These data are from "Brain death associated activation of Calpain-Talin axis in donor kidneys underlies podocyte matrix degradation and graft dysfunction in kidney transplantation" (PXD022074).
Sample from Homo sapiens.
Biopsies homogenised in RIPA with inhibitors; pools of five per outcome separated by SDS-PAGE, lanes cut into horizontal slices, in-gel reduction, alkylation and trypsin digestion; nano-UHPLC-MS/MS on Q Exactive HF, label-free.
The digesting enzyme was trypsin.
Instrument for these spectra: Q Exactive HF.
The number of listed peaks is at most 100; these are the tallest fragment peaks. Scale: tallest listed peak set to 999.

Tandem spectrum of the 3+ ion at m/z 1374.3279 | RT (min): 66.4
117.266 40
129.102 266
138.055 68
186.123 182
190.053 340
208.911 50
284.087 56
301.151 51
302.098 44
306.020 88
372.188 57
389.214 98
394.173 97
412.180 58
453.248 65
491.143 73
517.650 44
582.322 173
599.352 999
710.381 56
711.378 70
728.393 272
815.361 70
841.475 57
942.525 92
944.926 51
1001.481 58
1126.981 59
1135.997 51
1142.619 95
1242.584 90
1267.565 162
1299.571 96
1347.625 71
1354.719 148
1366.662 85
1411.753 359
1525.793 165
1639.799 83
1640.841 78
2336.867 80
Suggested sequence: (ac)-M(ox)EDGKPVWAPHPTDGFQM(ox)GNIVDIGPDSLTIEPLNQK
Match confidence: 0.90
Modifications: acetylation on the N-terminus, oxidation on M1 and oxidation on M18
Calculated mass: 4119.9558 Da
Matched intensity: 69%
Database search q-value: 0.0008
From protein: Unconventional myosin-VI (MYO6, Q9UM54)
Species: Homo sapiens
Ion assignments:
ion	m/z
y5	599.35
y13	1411.75
b1	190.05
y6	728.39
y1-H2O	129.10
int. GK	186.12
y5-NH3	582.32
y12	1354.72
y3	389.21
y8	942.53
b11-CH4SO	1242.58
b4	491.14
b7	815.36
int. PLNQ	453.25
b20-NH3(2+)	1126.98
y7	841.48
y3-NH3	372.19
int. EDG-H2O	284.09
y6-H2O	710.38
int. DGK	301.15
int. EDG	302.10